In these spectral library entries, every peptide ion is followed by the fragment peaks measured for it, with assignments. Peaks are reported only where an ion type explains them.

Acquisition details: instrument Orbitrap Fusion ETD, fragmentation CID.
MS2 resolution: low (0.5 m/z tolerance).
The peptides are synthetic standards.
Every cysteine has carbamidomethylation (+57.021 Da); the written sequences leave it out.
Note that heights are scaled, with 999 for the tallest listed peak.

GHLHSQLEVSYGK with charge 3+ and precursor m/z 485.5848
m/z: 330.81 Int.: 220 = b6²⁺
m/z: 387.31 Int.: 360 = b7²⁺
m/z: 398.20 Int.: 120 = y7²⁺
m/z: 445.22 Int.: 141 = b4
m/z: 451.91 Int.: 466 = b8²⁺
m/z: 453.29 Int.: 171 = y8-H2O²⁺
m/z: 454.29 Int.: 284 = y4
m/z: 479.73 Int.: 999 = precursor-H2O³⁺
m/z: 501.35 Int.: 100 = b9²⁺
m/z: 553.31 Int.: 323 = y5
m/z: 554.36 Int.: 99 = y5 isotope
m/z: 574.41 Int.: 226 = y10²⁺
m/z: 630.98 Int.: 301 = y11²⁺
m/z: 682.33 Int.: 299 = y6
m/z: 795.39 Int.: 185 = y7
Match probability: 99%

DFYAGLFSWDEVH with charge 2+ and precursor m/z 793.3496
m/z: 662.42 Int.: 457 = y11²⁺
m/z: 667.27 Int.: 413 = b6
m/z: 685.29 Int.: 189 = y5
m/z: 772.39 Int.: 634 = y6
m/z: 773.26 Int.: 202 = y6 isotope
m/z: 784.13 Int.: 999 = precursor-H2O²⁺
m/z: 814.35 Int.: 283 = b7
m/z: 901.55 Int.: 199 = b8
m/z: 919.47 Int.: 722 = y7
m/z: 920.37 Int.: 181 = y7 isotope
m/z: 1032.64 Int.: 200 = y8
m/z: 1089.53 Int.: 452 = y9
m/z: 1160.51 Int.: 197 = y10
Match probability: 99%

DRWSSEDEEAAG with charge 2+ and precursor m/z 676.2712
m/z: 545.29 Int.: 43 = b4
m/z: 591.23 Int.: 40 = y6
m/z: 594.33 Int.: 97 = b10-H2O²⁺
m/z: 603.36 Int.: 411 = b10²⁺
m/z: 629.94 Int.: 324 = b11-H2O²⁺
m/z: 632.22 Int.: 108 = b5
m/z: 633.33 Int.: 40 = b5 isotope
m/z: 638.88 Int.: 999 = b11²⁺
m/z: 667.45 Int.: 345 = precursor-H2O²⁺
m/z: 807.28 Int.: 32 = y8
m/z: 1005.40 Int.: 36 = b8
m/z: 1134.43 Int.: 71 = b9
m/z: 1205.46 Int.: 112 = b10
m/z: 1206.45 Int.: 38 = b10 isotope
Match probability: 99%

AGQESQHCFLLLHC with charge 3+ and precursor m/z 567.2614
m/z: 257.12 Int.: 99 = b3
m/z: 316.17 Int.: 91 = y2
m/z: 386.21 Int.: 102 = b4
m/z: 429.29 Int.: 198 = y3
m/z: 473.17 Int.: 76 = b5
m/z: 523.22 Int.: 325 = b9²⁺
m/z: 524.60 Int.: 591 = y12³⁺
m/z: 542.25 Int.: 447 = y4
m/z: 579.69 Int.: 107 = b10²⁺
m/z: 636.40 Int.: 203 = b11²⁺
m/z: 655.36 Int.: 252 = y5
m/z: 656.38 Int.: 115 = y5 isotope
m/z: 658.03 Int.: 723 = y10²⁺
m/z: 693.01 Int.: 106 = b12²⁺
m/z: 722.45 Int.: 999 = y11²⁺
m/z: 761.49 Int.: 199 = b13²⁺
m/z: 786.47 Int.: 162 = y12²⁺
m/z: 802.51 Int.: 111 = y6
m/z: 814.99 Int.: 331 = y13²⁺
Match probability: 99%